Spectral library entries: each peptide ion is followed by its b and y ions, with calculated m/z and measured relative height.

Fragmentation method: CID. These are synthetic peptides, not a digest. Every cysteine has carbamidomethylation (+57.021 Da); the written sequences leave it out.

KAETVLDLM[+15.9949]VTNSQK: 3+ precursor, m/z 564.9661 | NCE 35
- 275.171/40 y2
- 289.151/20 y5 2+
- 321.695/30 b6 2+
- 329.182/70 b3
- 338.685/170 y6 2+
- 362.203/180 y3
- 379.208/60 b7 2+
- 412.203/420 y7 2+
- 430.230/60 b4
- 435.750/210 b8 2+
- 468.745/430 y8 2+
- 476.246/350 y4
- 509.268/730 b9 2+
- 526.258/220 y9 2+
- 529.298/250 b5
- 558.802/440 b10 2+
- 577.294/1000 y5
- 582.800/240 y10 2+
- 609.326/350 b11 2+
- 632.334/50 y11 2+
- 642.382/220 b6
- 666.347/150 b12 2+
- 676.362/900 y6
- 682.858/40 y12 2+
- 709.863/130 b13 2+
- 747.379/30 y13 2+
- 757.409/450 b7
- 773.893/400 b14 2+
- 782.898/40 y14 2+
- 823.398/350 y7
- 870.493/310 b8
- 936.482/20 y8
- 1017.529/230 b9
- 1051.509/20 y9
- 1116.597/30 b10

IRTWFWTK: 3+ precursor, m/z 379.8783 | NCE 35
- 147.113/22 y1
- 217.624/55 y3 2+
- 248.160/110 y2
- 270.192/110 b2
- 279.163/385 b4 2+
- 291.158/275 y4 2+
- 352.698/406 b5 2+
- 371.240/44 b3
- 434.240/1000 y3
- 445.737/121 b6 2+
- 496.261/55 b7 2+
- 512.772/110 y7 2+
- 557.319/231 b4
- 581.308/374 y4
- 704.388/88 b5

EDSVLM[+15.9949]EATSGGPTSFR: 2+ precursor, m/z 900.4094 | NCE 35
- 322.187/220 y2
- 332.109/10 b3
- 404.701/10 y8 2+
- 409.219/210 y3
- 431.177/50 b4
- 510.267/20 y4
- 544.261/80 b5
- 607.320/500 y5
- 628.782/60 y12 2+
- 664.341/600 y6
- 685.324/210 y13 2+
- 691.297/90 b6
- 721.363/1000 y7
- 734.859/30 y14 2+
- 778.375/110 y15 2+
- 808.395/960 y8
- 820.339/140 b7
- 891.376/320 b8
- 909.442/840 y9
- 980.480/520 y10
- 992.424/200 b9
- 1079.456/180 b10
- 1109.522/570 y11
- 1136.478/120 b11
- 1193.499/180 b12
- 1256.558/530 y12
- 1369.642/320 y13
- 1391.599/100 b14
- 1468.710/20 y14
- 1478.631/130 b15
- 1555.742/120 y15
- 1625.700/50 b16

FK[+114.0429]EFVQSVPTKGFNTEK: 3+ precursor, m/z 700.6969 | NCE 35
- 276.155/30 y2
- 333.666/20 b4 2+
- 377.203/20 y3
- 383.200/20 b5 2+
- 390.214/170 b2
- 412.219/30 y7 2+
- 447.229/30 b6 2+
- 462.743/50 y8 2+
- 491.246/90 y4
- 511.269/470 y9 2+
- 519.256/140 b3
- 540.280/10 b8 2+
- 560.803/100 y10 2+
- 604.320/90 y11 2+
- 638.314/30 y5
- 639.330/20 b10 2+
- 666.325/100 b4
- 668.349/110 y12 2+
- 695.336/40 y6
- 717.883/70 y13 2+
- 765.393/170 b5
- 791.417/260 y14 2+
- 805.422/30 b13 2+
- 823.431/70 y7
- 855.938/580 y15 2+
- 862.444/20 b14 2+
- 893.452/70 b6
- 912.968/20 b15 2+
- 924.479/50 y8
- 977.007/130 y16 2+
- 980.484/120 b7
- 1021.531/1000 y9
- 1079.552/180 b8
- 1120.600/30 y10
- 1207.632/60 y11

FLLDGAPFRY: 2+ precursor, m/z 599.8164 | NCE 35
- 182.081/20 y1
- 261.160/410 b2
- 338.182/40 y2
- 374.244/120 b3
- 469.740/290 y8 2+
- 485.251/30 y3
- 489.271/240 b4
- 509.279/190 b9 2+
- 526.282/30 y9 2+
- 546.292/50 b5
- 582.303/1000 y4
- 617.329/250 b6
- 653.341/110 y5
- 710.362/400 y6
- 825.389/570 y7
- 861.451/20 b8
- 938.473/710 y8
- 1017.552/60 b9
- 1051.557/10 y9

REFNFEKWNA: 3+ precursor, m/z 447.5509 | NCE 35
- 274.135/90 b4 2+
- 286.151/20 b2
- 324.161/30 y5 2+
- 347.669/160 b5 2+
- 390.177/70 y3
- 397.695/140 y6 2+
- 412.190/270 b6 2+
- 433.219/60 b3
- 476.238/20 b7 2+
- 518.272/80 y4
- 547.262/290 b4
- 569.277/50 b8 2+
- 592.772/20 y9 2+
- 626.299/1000 b9 2+
- 647.315/160 y5
- 694.331/50 b5
- 794.383/30 y6
- 823.373/10 b6

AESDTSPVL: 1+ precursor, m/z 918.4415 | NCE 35
- 288.119/20 b3
- 328.223/490 y3
- 403.146/60 b4
- 415.255/270 y4
- 504.194/40 b5
- 516.303/70 y5
- 591.226/1000 b6
- 631.330/50 y6
- 688.278/60 b7
- 718.362/200 y7
- 787.347/1000 b8

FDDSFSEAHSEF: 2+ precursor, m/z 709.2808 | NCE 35
- 263.103/100 b2
- 295.129/20 y2
- 360.153/20 y6 2+
- 378.130/110 b3
- 382.161/30 y3
- 465.162/90 b4
- 477.204/130 y8 2+
- 518.704/10 b9 2+
- 519.220/90 y4
- 520.720/50 y9 2+
- 562.220/110 b10 2+
- 590.257/140 y5
- 612.230/170 b5
- 626.741/1000 b11 2+
- 635.747/190 y11 2+
- 699.262/20 b6
- 719.299/70 y6
- 806.332/420 y7
- 828.305/60 b7
- 899.342/30 b8
- 953.400/200 y8
- 1036.401/70 b9
- 1040.432/90 y9
- 1123.433/60 b10
- 1155.459/160 y10
- 1252.475/120 b11
- 1270.486/30 y11

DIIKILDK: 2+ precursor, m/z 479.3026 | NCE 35
- 147.113/70 y1
- 229.118/230 b2
- 244.658/20 y4 2+
- 262.140/110 y2
- 308.705/10 y5 2+
- 342.202/70 b3
- 365.247/210 y6 2+
- 375.224/120 y3
- 421.789/270 y7 2+
- 470.297/1000 b4
- 488.308/210 y4
- 583.381/150 b5
- 616.403/440 y5
- 696.465/90 b6
- 729.487/720 y6
- 811.492/200 b7